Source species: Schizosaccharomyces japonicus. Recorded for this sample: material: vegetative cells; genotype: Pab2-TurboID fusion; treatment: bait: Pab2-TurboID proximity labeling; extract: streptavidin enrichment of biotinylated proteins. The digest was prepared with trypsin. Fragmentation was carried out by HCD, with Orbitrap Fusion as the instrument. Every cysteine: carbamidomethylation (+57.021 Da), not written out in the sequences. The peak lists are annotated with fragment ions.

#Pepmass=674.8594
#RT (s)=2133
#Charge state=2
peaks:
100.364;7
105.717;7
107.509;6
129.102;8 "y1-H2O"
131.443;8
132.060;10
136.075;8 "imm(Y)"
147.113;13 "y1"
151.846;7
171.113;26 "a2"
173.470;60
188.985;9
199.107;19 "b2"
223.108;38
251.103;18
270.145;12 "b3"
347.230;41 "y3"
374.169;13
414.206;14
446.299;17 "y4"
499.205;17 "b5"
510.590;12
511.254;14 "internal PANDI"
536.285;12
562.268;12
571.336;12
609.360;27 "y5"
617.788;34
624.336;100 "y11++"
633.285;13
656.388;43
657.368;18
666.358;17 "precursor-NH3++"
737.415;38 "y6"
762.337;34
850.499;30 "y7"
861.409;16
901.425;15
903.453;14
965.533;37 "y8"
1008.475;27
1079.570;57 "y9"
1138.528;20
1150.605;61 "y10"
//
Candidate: TPANDIQYVSIK
Conf.: very high
Runners-up: none in contention
PTMs: none
Precursor error: +0.6 ppm
Explained intensity: 53%
Backbone bonds with an ion: 10 of 11
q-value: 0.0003
From protein: Eukaryotic translation initiation factor 3 subunit D (moe1, B6K316)
Observed mass: 1347.704 Da